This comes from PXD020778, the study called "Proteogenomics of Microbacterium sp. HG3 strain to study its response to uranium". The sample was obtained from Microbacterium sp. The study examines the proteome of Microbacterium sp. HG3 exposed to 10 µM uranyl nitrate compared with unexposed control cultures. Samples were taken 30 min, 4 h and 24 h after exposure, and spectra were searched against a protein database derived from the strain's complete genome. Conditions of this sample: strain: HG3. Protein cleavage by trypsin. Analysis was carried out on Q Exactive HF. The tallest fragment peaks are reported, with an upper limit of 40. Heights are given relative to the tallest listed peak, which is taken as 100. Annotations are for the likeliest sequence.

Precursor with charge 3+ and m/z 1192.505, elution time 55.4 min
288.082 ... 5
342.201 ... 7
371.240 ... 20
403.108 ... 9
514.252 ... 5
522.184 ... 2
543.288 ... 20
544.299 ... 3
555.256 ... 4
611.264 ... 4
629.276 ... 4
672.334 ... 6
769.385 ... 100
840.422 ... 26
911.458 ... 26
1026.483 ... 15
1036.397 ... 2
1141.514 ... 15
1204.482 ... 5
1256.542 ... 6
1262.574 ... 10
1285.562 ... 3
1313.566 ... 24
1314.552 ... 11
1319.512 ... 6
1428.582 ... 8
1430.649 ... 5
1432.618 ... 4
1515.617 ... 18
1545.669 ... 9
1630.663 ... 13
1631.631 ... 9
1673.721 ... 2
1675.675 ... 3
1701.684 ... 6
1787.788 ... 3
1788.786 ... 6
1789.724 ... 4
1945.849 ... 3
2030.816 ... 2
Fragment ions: 371.240 [y3+], 543.288 [y5+], 672.334 [y6+], 769.385 [y7+], 840.422 [y8+], 911.458 [y9+], 1026.483 [y10+], 1141.514 [y11+], 1256.542 [y12+], 1313.566 [y13+], 1428.582 [y14+], 1515.617 [y15+], 1630.663 [y16+], 1701.684 [y17+], 2030.816 [y20+], 342.201 [b3+], 514.252 [b5+], 629.276 [b6+], 1262.574 [b11+], 1430.649 [b13+], 1545.669 [b14+], 1673.721 [b15+], 1787.788 [b16+], 1945.849 [b18+], 611.264 [b6-H2O+], 288.082 [int. DGD], 403.108 [int. DGDD], 555.256 [int. PEGDR], 1788.786 [b16+ M+1]
Sequences that fit:
  LLDGDDFSQDRPADQNSADSDGDDDAAPEGDRPV (prob. 99%)
Formula: C143H215N43O65; Monoisotopic mass: 3574.4840 Da; Bond coverage: 22 of 33; Observed mass: 3574.493 Da